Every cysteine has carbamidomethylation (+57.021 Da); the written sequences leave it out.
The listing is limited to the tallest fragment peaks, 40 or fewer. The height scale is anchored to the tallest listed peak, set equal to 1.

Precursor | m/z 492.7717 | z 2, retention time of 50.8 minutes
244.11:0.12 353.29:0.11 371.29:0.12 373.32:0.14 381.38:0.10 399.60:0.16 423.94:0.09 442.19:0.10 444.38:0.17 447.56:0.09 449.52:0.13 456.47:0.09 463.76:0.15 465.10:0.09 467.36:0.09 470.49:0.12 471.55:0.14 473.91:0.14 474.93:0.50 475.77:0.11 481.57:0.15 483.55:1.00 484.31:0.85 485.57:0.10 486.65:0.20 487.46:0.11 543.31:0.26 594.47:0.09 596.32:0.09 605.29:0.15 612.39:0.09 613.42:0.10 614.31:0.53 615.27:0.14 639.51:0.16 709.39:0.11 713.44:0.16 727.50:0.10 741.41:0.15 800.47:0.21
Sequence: SPSVAVAQ[Deamidated]PK, 99%
Molecular formula: C43H73N11O15
Monoisotopic mass: 983.5288 Da
Measured neutral mass: 983.529 Da
Order not shown by the fragments: P9-K10
Annotation:
ion	m/z
y_2 or a_3	244.11
b_4-18	353.29
b_4	371.29
y_3	373.32
b_5	442.19
y_4	444.38
y_9^2	449.52
p-18^2	483.55
y_5	543.31
b_7	612.39
y_6	614.31
y_6 iso1	615.27
y_7	713.44
b_8	741.41
y_8	800.47

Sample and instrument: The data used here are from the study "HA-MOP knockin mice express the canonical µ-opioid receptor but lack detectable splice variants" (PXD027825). Taxonomy: Mus musculus. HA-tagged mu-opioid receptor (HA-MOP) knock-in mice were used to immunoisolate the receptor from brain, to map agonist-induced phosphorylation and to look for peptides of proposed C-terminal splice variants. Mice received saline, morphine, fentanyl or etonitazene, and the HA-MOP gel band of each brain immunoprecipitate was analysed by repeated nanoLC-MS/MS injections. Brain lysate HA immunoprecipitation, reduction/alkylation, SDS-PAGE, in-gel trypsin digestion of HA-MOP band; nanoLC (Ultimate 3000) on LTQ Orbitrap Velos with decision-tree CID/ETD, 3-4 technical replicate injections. Experimental condition: material: brain HA immunoprecipitate, HA-MOP gel band; genotype: HA-MOP knock-in (HA-tagged Oprm1); treatment: morphine; dose: 30 mg/kg i.p; time: 30 min; extract: anti-HA immunoprecipitation, in-gel tryptic digest. Proteolysis: trypsin. Acquired on LTQ Orbitrap Velos with CID. Fragment tolerance: 0.5 m/z.